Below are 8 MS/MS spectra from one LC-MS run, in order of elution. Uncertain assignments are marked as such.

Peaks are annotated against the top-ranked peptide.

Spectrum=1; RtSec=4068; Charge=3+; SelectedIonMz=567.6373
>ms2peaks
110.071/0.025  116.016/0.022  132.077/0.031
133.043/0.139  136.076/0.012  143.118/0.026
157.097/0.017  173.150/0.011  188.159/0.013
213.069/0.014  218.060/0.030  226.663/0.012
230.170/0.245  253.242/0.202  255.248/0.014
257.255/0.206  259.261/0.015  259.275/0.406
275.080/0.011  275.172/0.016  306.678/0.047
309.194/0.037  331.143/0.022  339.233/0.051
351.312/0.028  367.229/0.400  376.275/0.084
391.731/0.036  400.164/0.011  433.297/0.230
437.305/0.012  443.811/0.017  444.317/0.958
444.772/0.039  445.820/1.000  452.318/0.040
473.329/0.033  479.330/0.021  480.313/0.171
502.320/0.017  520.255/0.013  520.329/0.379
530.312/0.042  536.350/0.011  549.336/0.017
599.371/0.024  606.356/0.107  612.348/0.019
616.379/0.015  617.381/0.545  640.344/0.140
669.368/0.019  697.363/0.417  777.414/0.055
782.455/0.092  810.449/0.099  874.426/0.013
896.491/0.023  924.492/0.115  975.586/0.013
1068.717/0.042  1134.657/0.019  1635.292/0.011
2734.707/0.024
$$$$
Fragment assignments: 617.381 is y4+, 697.363 is b4+, 367.229 is b1+, 520.329 is y3+, 230.170 is whole tag, 433.297 is y2+, 480.313 is b2+, 640.344 is b3+, 133.043 is Imm-C(cam), 924.492 is b6+, 810.449 is b5+, 782.455 is a5+, 376.275 is y1+, 777.414 is y5+, 339.233 is a1+, 452.318 is a2+, 309.194 is y4++, 218.060 is internal C[Carbamidomethyl]G, 110.071 is Imm-H, 599.371 is y4-H2O+, 896.491 is a6+, 331.143 is internal IC[Carbamidomethyl]G, 669.368 is a4+, 612.348 is a3+, 502.320 is y3-H2O+, 874.426 is y6-NH3+, 275.080 is internal NC[Carbamidomethyl]
Best match: [TMT6plex]-HIC[Carbamidomethyl]GLNC[Carbamidomethyl]PSGK[TMT6plex]
Confidence: medium, 75%

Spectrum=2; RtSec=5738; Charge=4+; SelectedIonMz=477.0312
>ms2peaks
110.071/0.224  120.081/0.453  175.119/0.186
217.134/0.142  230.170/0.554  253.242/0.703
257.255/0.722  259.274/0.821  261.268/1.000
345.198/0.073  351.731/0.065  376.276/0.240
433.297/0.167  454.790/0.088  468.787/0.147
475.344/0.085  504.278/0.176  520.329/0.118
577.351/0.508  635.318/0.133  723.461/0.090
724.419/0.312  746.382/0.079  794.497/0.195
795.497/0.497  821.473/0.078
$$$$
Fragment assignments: 230.170 is whole tag, 577.351 is y4+, 120.081 is Imm-F, 724.419 is y5+, 376.276 is y1+, 110.071 is Imm-H, 433.297 is y2+, 468.787 is b4++, 520.329 is y3+, 821.473 is y6+, 345.198 is b1+, 351.731 is b2++
Best match: [TMT6plex]-DK[TMT6plex]PHFPFGSGK[TMT6plex] isolated at M+1
Confidence: high, 99%

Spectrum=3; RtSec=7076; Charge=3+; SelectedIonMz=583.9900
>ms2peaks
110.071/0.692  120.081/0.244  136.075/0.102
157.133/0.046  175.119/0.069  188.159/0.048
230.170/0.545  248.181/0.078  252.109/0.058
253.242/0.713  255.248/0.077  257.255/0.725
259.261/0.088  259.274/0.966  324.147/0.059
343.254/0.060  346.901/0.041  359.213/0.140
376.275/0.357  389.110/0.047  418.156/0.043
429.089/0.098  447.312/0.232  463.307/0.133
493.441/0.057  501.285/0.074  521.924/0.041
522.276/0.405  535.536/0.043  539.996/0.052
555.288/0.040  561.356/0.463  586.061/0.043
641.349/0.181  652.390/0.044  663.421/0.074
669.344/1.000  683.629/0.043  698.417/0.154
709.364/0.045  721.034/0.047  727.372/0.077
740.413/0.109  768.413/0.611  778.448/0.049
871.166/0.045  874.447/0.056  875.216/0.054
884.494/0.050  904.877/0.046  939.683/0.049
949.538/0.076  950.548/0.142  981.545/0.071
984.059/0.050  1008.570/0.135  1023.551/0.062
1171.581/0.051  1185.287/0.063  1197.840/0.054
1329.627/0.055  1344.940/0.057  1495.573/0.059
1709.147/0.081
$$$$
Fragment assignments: 669.344 is b3+, 110.071 is Imm-H, 768.413 is b4+, 230.170 is whole tag, 561.356 is y3+, 522.276 is b2+, 376.275 is y1+, 120.081 is Imm-F, 447.312 is y2+, 641.349 is a3+, 698.417 is y4+, 359.213 is b1+, 740.413 is a4+, 136.075 is Imm-Y, 981.545 is y6+, 324.147 is internal WH, 252.109 is internal HN, 884.494 is y5+
Best match: [TMT6plex]-EYFVPWHNAK[TMT6plex] isolated at M+1
Confidence: high, 99%

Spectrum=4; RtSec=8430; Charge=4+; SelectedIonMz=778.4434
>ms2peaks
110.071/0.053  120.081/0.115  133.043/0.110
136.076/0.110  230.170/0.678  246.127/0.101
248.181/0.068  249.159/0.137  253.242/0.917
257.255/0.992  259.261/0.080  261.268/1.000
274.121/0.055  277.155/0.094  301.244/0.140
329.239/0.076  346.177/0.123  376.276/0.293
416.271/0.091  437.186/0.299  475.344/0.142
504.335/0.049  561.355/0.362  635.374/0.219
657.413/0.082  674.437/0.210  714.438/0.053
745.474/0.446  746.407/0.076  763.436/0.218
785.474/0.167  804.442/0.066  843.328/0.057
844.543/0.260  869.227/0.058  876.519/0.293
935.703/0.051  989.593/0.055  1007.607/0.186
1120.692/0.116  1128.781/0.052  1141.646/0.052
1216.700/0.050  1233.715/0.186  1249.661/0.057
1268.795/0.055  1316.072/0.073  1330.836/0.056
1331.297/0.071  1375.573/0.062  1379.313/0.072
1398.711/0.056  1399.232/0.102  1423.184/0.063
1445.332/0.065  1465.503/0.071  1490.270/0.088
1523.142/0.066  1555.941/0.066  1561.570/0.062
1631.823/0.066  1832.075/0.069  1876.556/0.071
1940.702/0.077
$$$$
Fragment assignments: 230.170 is whole tag, 876.519 is y5+, 376.276 is y1+, 635.374 is y3+, 763.436 is y4+, 1233.715 is y8+, 785.474 is b7+, 475.344 is y2+, 301.244 is a1+, 120.081 is Imm-F, 133.043 is Imm-C(cam), 136.076 is Imm-Y, 416.271 is b2+, 657.413 is b5+, 329.239 is b1+, 746.407 is y4-NH3+, 989.593 is y6+, 714.438 is b6+, 1216.700 is y8-NH3+
Best match: [TMT6plex]-VSLGAGAYRDDQGK[TMT6plex]PFILQC[Carbamidomethyl]VK[TMT6plex] isolated at M+1
Confidence: high, 99%

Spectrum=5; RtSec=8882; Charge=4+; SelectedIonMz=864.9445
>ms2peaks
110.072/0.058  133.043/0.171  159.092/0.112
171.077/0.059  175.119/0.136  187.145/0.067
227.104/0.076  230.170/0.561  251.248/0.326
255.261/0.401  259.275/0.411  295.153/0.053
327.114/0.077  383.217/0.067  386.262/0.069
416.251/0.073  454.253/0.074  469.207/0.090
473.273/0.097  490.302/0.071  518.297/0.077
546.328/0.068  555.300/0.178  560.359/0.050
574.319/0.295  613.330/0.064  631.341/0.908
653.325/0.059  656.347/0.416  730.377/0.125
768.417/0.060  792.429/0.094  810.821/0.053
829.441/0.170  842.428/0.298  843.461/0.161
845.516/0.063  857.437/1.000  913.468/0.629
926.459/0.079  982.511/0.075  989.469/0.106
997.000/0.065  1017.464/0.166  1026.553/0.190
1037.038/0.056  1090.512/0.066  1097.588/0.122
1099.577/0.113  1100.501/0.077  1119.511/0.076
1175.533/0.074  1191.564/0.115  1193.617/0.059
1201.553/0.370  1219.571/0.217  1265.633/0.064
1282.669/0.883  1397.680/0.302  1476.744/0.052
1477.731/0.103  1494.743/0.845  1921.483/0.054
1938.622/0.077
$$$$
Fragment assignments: 857.437 is b6+, 631.341 is b4+, 1282.669 is y12+, 1494.743 is y14+, 913.468 is y8+, 230.170 is whole tag, 656.347 is y6+, 1201.553 is b9-H2O+, 1397.680 is y13+, 842.428 is y7+, 574.319 is b3+, 1219.571 is b9+, 1026.553 is y9+, 555.300 is y5+, 133.043 is Imm-C(cam), 829.441 is a6+, 1017.464 is b7+, 175.119 is y1+, 730.377 is internal C[Carbamidomethyl]K[TMT6plex]PN[Deamidated], 1097.588 is y10+, 1191.564 is a9+, 159.092 is Imm-W, 989.469 is a7+, 1477.731 is y14-NH3+, 473.273 is b2+, 469.207 is internal PN[Deamidated]GQA, 1100.501 is b8-H2O+, 518.297 is internal C[Carbamidomethyl]K[TMT6plex], 227.104 is internal PE, 454.253 is y4+, 416.251 is b1+, 490.302 is internal C[Carbamidomethyl]K[TMT6plex]-CO, 546.328 is a3+, 383.217 is y3+, 1265.633 is y12-NH3+, 613.330 is y11++, 110.072 is Imm-H, 295.153 is y2-NH3+, 1476.744 is y14-H2O+
Best match: [TMT6plex]-WGTGPEC[Carbamidomethyl]TTILC[Carbamidomethyl]K[TMT6plex]PN[Deamidated]GQAIAWTTAAHR
Confidence: fairly high, 90%

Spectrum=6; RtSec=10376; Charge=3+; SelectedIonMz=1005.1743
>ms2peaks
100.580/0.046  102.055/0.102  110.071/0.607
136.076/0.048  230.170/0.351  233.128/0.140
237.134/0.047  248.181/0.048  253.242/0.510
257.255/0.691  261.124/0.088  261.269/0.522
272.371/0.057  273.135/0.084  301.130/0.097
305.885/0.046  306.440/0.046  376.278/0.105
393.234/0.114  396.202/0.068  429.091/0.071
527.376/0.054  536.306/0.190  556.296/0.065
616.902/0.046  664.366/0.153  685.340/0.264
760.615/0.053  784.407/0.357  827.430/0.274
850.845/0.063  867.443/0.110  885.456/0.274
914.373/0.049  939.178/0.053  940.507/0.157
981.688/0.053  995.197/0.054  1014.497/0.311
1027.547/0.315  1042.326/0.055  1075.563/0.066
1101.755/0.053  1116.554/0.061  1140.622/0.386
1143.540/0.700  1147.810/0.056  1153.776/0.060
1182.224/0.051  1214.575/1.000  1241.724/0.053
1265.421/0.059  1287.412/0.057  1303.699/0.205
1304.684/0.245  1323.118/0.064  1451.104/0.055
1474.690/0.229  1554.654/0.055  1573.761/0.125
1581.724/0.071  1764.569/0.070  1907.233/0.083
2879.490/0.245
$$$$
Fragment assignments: no assignments
Best match: no reliable match

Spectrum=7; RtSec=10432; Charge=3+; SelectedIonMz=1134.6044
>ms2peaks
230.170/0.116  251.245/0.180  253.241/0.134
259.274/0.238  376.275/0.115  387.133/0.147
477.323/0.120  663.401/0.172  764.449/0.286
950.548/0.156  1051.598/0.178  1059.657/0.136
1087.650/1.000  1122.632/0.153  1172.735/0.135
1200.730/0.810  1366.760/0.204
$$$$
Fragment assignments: 1087.650 is b6+, 1200.730 is b7+, 764.449 is y4+, 1366.760 is y10+, 1051.598 is y7+, 663.401 is y3+, 950.548 is y6+, 1122.632 is y8+, 387.133 is internal PC[Carbamidomethyl]E, 1059.657 is a6+, 1172.735 is a7+, 477.323 is y2+, 230.170 is whole tag, 376.275 is y1+
Best match: [TMT6plex]-K[TMT6plex]GQSVEIPC[Carbamidomethyl]EFTSNPFATSVTWTK[TMT6plex]
Confidence: low, 40%

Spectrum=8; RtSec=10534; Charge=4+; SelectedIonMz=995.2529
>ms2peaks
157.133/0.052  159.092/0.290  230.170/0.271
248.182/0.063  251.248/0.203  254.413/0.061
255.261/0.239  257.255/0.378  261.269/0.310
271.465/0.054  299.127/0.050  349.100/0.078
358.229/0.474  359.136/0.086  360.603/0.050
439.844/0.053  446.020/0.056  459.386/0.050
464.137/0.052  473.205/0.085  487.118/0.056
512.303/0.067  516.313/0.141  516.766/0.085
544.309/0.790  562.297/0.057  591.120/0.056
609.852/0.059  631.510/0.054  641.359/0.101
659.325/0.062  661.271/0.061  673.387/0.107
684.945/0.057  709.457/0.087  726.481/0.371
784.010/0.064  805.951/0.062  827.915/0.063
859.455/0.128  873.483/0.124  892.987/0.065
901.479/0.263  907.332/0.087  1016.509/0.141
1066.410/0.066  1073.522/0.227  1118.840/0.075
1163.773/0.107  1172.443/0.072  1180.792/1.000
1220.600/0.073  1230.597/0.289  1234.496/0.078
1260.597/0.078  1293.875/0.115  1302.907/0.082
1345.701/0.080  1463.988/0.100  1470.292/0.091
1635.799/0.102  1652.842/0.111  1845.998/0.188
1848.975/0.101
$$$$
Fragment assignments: 1180.792 is y6+, 544.309 is b2+, 358.229 is b1+, 726.481 is y4+, 159.092 is Imm-W, 230.170 is whole tag, 901.479 is b5+, 1073.522 is b7+, 516.313 is a2+, 1016.509 is b6+, 873.483 is a5+, 1293.875 is y7+, 1163.773 is y6-NH3+, 641.359 is b3+, 1463.988 is y9+, 709.457 is y4-NH3+, 359.136 is internal N[Deamidated]GW, 473.205 is internal PPYN[Deamidated], 349.100 is internal C[Carbamidomethyl]MG
Best match: [TMT6plex]-QWPPYN[Deamidated]GWGSEEDSLC[Carbamidomethyl]SC[Carbamidomethyl]MGLLPK[TMT6plex]PPK[TMT6plex]R
Confidence: fairly high, 90%

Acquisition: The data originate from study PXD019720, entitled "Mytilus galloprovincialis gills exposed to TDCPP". This sample is of Mytilus galloprovincialis origin. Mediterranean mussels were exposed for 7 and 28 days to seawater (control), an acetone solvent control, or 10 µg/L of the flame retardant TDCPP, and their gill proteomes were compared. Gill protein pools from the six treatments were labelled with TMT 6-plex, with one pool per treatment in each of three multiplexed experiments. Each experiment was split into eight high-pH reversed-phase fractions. Conditions of this sample: run type: fraction series; material: gills; mixed conditions: control, solvent control (acetone) and TDCPP 10 µg/L at 7 and 28 days; extract: high pH reversed-phase peptide fraction; fraction: fraction 7. The peptides result from digestion with trypsin. Spectrometer: LTQ Orbitrap Elite.